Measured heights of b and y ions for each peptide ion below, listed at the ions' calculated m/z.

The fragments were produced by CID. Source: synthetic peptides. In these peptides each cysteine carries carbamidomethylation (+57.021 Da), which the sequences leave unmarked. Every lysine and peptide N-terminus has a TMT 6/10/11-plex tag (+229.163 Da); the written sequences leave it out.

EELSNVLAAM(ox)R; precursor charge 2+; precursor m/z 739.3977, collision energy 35
359.213=599 (b1)
393.191=100 (y3)
464.229=300 (y4)
488.255=999 (b2)
560.295=100 (y10(2+))
577.313=400 (y5)
601.339=599 (b3)
676.381=500 (y6)
688.371=400 (b4)
790.424=200 (y7)
802.414=500 (b5)
877.456=500 (y8)
901.483=899 (b6)
990.540=699 (y9)
1014.567=999 (b7)
1085.604=699 (b8)
1119.583=400 (y10)
1156.641=599 (b9)
1303.677=599 (b10)

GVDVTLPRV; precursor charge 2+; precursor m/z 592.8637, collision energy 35
371.240=50 (y3)
386.260=50 (b2)
501.287=999 (b3)
534.324=500 (b8(2+))
585.372=150 (y5)
684.440=899 (y6)
701.403=150 (b5)
799.467=100 (y7)
814.487=300 (b6)
911.540=100 (b7)

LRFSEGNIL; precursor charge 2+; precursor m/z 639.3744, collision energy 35
245.186=30 (y2)
343.254=70 (b1)
359.229=30 (y3)
367.232=30 (b4(2+))
416.250=10 (y4)
431.753=240 (b5(2+))
460.264=70 (b6(2+))
468.251=50 (y8(2+))
499.355=60 (b2)
517.285=999 (b7(2+))
545.293=140 (y5)
573.827=869 (b8(2+))
632.325=10 (y6)
646.424=20 (b3)
733.456=30 (b4)
862.498=40 (b5)
919.520=50 (b6)
935.495=90 (y8)
1033.563=380 (b7)
1146.647=40 (b8)